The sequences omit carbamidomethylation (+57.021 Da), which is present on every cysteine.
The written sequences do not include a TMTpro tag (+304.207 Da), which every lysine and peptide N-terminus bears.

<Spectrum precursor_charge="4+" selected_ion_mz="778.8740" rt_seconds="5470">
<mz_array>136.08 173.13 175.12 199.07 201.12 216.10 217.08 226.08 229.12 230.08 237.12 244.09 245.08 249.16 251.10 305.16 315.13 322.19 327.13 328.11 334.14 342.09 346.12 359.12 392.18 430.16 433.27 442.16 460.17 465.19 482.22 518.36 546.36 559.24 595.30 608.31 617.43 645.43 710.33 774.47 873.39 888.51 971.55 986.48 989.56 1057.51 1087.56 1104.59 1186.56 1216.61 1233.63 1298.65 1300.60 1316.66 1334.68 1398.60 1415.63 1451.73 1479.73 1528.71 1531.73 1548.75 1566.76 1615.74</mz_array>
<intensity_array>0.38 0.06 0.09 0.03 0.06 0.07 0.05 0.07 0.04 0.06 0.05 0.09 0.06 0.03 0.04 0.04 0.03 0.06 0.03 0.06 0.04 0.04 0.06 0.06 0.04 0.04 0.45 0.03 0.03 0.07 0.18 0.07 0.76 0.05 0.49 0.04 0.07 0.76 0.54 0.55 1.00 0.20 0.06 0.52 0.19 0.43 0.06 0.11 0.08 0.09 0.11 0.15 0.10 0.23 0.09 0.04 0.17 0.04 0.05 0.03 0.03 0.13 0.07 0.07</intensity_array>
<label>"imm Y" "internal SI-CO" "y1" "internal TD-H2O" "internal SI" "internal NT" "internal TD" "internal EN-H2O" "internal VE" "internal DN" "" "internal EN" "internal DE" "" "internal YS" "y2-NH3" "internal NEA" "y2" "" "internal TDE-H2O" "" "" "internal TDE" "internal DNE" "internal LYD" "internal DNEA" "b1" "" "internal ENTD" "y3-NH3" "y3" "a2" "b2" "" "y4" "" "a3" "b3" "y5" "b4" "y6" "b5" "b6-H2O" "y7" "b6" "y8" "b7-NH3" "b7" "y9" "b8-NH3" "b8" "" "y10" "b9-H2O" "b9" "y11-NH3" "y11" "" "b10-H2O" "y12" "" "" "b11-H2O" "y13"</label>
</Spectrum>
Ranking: {"QLVENTDETYSIDNEALYDICFR": 0.99}
Modified residues: only the fixed ones | Theoretical neutral mass: 3111.4668 Da | Mass error: +0.0 ppm | Cleavages seen: 22 of 22 | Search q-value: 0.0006 | Precursor neutral mass: 3111.467 Da | Peptide ends: one end was not made by the enzyme | Residues whose order the peaks leave open: none

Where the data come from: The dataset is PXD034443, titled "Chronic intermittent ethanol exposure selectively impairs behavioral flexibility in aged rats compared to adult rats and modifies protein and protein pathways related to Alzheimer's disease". The analysed material came from Rattus norvegicus. Sample conditions: material: hippocampus; time: aged (70 weeks old at start); tmt mix: ethanol gavage and water gavage rats; fraction: 13. Enzyme used for proteolysis: trypsin. Which instrument? Q Exactive HF.